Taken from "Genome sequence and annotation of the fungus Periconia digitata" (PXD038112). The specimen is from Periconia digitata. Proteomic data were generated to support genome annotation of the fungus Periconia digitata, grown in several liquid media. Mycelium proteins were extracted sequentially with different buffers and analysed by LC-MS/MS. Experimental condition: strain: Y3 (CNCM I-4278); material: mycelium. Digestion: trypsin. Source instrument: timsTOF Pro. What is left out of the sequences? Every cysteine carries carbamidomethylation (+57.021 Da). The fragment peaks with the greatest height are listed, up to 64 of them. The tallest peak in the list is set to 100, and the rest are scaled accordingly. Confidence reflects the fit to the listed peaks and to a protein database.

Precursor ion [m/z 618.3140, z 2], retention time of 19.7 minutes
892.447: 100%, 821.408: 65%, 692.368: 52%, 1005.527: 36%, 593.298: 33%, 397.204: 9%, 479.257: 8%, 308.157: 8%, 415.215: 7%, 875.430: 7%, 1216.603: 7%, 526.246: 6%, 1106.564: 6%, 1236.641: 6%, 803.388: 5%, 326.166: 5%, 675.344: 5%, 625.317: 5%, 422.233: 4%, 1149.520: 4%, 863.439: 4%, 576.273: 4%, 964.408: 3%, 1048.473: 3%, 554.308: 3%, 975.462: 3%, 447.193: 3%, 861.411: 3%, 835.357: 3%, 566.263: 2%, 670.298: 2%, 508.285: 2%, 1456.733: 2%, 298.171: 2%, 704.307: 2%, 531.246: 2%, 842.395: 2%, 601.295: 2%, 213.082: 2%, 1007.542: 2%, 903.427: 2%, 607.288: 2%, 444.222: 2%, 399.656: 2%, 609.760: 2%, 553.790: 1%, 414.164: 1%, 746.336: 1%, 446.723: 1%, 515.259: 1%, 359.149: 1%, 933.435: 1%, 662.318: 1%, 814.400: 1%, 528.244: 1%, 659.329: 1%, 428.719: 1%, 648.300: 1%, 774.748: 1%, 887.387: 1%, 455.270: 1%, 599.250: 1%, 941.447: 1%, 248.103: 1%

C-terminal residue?
Residue: lysine (K).

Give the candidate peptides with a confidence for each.
ETIAEVNGQFK
Assignment confidence: 99%
Other possibilities: none found

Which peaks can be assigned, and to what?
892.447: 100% [y8+], 821.408: 65% [y7+], 692.368: 52% [y6+], 1005.527: 36% [y9+], 593.298: 33% [y5+], 397.204: 9% [b4-H2O+], 479.257: 8% [y4+], 308.157: 8% [?], 415.215: 7% [b4+], 875.430: 7% [?], 1216.603: 7% [?], 526.246: 6% [b5-H2O+], 1106.564: 6% [y10+], 1236.641: 6% [?], 803.388: 5% [y7-H2O+], 326.166: 5% [b3-H2O+], 675.344: 5% [y6-NH3+], 625.317: 5% [b6-H2O+], 422.233: 4% [y3+], 1149.520: 4% [?], 863.439: 4% [?], 576.273: 4% [y5-NH3+], 964.408: 3% [?], 1048.473: 3% [?], 554.308: 3% [?], 975.462: 3% [?], 447.193: 3% [internal NGQF], 861.411: 3% [?], 835.357: 3% [?], 566.263: 2% [?], 670.298: 2% [?], 508.285: 2% [?], 1456.733: 2% [?], 298.171: 2% [?], 704.307: 2% [?], 531.246: 2% [?], 842.395: 2% [?], 601.295: 2% [?], 213.082: 2% [b2-H2O+], 1007.542: 2% [?], 903.427: 2% [?], 607.288: 2% [?], 444.222: 2% [?], 399.656: 2% [?], 609.760: 2% [?], 553.790: 1% [y10++], 414.164: 1% [?], 746.336: 1% [?], 446.723: 1% [y8++], 515.259: 1% [?], 359.149: 1% [?], 933.435: 1% [?], 662.318: 1% [?], 814.400: 1% [?], 528.244: 1% [?], 659.329: 1% [?], 428.719: 1% [?], 648.300: 1% [?], 774.748: 1% [?], 887.387: 1% [?], 455.270: 1% [?], 599.250: 1% [?], 941.447: 1% [?], 248.103: 1% [?]